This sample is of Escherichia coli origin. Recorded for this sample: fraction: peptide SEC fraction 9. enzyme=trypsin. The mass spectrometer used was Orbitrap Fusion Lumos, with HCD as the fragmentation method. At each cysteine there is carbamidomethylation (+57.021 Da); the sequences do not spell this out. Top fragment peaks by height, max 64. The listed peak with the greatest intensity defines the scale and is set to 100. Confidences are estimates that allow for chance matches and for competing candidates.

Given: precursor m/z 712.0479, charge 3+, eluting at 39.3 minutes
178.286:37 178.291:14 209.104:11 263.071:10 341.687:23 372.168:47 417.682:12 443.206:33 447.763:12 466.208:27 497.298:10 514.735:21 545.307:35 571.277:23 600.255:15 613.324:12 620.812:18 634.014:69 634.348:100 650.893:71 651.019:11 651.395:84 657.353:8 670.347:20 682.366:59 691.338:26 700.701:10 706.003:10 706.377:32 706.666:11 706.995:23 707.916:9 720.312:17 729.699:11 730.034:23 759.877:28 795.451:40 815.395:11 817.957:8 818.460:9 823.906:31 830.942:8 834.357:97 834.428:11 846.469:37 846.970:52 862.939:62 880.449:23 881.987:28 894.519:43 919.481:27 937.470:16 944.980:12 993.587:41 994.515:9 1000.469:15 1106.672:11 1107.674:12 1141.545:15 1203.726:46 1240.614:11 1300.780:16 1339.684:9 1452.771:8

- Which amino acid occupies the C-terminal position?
  K (lysine).

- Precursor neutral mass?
  First m/z − 1.00728, then × 3: 2133.122 Da.

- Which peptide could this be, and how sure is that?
  YAHAGGYNPPIVVIHGNQVK
Probability correct: 0.99

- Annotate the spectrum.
  - internal AH, 209.104
- y6^2+, 341.687
- b3, 372.168
- b8^2+, 417.682
- b4, 443.206
- y8^2+, 447.763
- b9^2+, 466.208
- y9^2+, 497.298
- b10^2+, 514.735
- y5, 545.307
- b11^2+, 571.277
- b12^2+, 620.812
- y18^3+, 634.014
- y18^3+ iso1, 634.348
- y12^2+, 650.893
- y12^2+ iso1, 651.395
- b13^2+, 670.347
- y6, 682.366
- prec-NH3^3+, 706.377
- y13^2+, 707.916
- b7, 720.312
- y7, 795.451
- y15^2+, 817.957
- y15^2+ iso1, 818.460
- b8, 834.357
- y16^2+, 846.469
- y16^2+ iso1, 846.970
- y17^2+, 881.987
- y8, 894.519
- b18^2+, 944.980
- y9, 993.587
- b19^2+, 994.515
- y10, 1106.672
- y10 iso1, 1107.674
- b11, 1141.545
- y11, 1203.726
- b12, 1240.614
- y12, 1300.780
- b13, 1339.684
- b14, 1452.771